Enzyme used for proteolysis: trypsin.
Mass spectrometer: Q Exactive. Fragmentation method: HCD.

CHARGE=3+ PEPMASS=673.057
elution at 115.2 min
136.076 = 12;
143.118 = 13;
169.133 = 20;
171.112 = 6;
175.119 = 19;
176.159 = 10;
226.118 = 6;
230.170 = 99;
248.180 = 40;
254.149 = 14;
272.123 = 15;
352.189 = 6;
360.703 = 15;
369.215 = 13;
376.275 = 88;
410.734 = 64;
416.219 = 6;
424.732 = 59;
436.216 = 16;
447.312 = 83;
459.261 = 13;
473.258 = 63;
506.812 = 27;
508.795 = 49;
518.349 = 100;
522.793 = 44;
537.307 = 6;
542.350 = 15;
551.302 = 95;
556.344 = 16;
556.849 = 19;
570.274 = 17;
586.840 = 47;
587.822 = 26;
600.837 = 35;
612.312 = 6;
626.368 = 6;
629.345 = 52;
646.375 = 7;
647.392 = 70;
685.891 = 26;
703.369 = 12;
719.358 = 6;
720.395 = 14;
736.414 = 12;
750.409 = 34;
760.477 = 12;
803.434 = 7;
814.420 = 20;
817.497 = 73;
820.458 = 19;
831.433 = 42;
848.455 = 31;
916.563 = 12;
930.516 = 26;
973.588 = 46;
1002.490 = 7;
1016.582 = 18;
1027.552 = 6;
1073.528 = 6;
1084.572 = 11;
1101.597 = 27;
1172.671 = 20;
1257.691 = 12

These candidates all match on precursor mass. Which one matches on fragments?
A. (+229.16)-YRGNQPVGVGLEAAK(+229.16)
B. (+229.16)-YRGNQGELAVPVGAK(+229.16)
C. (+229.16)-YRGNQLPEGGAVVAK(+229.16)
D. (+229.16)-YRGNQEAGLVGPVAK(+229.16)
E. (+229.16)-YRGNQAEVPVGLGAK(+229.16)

A. b and y ions that find a matching peak: 21 for A, 7 for B, 6 for C, 6 for D and 6 for E.

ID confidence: 0.99
Fragment ions: 136.076 = immonium Y, 143.118 = int GL-CO, 171.112 = int GL, 226.118 = int QP, 230.170 = cleaved tag, 254.149 = int PVG, 272.123 = int EAA, 352.189 = b4-NH3 2+, 360.703 = b4 2+, 376.275 = y1, 416.219 = b5-NH3 2+, 424.732 = b5 2+, 447.312 = y2, 473.258 = b6 2+, 518.349 = y3, 522.793 = b7 2+, 551.302 = b8 2+, 600.837 = b9 2+, 629.345 = b10 2+, 647.392 = y4, 685.891 = b11 2+, 703.369 = b4-NH3, 720.395 = b4, 750.409 = b12 2+, 760.477 = y5, 817.497 = y6, 820.458 = a5, 831.433 = b5-NH3, 848.455 = b5, 916.563 = y7, 973.588 = y8, 1027.552 = b7-NH3, 1084.572 = b8-NH3, 1101.597 = b8, 1257.691 = b10